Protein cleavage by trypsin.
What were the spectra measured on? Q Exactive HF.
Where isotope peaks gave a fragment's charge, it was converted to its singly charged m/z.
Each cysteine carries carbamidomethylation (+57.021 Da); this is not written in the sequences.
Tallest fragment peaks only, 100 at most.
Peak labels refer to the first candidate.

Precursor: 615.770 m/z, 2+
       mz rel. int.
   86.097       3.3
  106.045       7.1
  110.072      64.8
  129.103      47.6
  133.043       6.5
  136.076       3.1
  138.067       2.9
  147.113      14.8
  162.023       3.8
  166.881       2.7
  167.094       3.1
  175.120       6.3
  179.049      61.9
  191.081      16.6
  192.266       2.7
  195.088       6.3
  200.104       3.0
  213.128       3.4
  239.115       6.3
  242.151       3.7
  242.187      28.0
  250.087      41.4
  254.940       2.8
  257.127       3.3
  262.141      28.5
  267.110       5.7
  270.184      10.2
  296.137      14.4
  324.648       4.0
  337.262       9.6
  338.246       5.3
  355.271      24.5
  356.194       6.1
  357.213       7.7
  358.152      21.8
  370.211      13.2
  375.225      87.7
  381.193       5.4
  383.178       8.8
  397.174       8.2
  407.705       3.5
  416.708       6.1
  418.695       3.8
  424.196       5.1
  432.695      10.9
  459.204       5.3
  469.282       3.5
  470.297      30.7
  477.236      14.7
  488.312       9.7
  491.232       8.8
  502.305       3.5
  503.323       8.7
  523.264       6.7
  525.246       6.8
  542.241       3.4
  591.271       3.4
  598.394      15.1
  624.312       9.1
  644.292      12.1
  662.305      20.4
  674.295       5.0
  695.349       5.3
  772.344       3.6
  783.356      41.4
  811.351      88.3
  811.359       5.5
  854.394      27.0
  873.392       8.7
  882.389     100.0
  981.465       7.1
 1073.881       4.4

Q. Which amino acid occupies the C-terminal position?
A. The residue is cysteine (C).

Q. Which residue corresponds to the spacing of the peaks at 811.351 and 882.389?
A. The difference is 71.038, which corresponds to alanine (A), residue mass 71.037.

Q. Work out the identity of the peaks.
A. 179.049: y1; 250.087: y2; 772.344: y8; 873.392: y9; 358.152: b3; 459.204: b4; 674.295: b7; 811.351: b8; 882.389: b9; 981.465: b10; 491.232: b10(2+); 542.241: b5-H2O; 397.174: b8-H2O(2+); 432.695: b9-H2O(2+); 783.356: a8; 854.394: a9; 167.094: internal-GH-CO; 195.088: internal-GH; 239.115: internal-HT; 242.151: internal-AVA; 296.137: internal-GHT; 110.072: immonium H; 133.043: immonium C(cam); 136.076: immonium Y

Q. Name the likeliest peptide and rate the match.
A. YGHTTGGHAVAC
Chance of being right: 99%

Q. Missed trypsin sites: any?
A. No missed cleavages.

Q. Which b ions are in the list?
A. b3, b4, b7, b8, b9 and b10.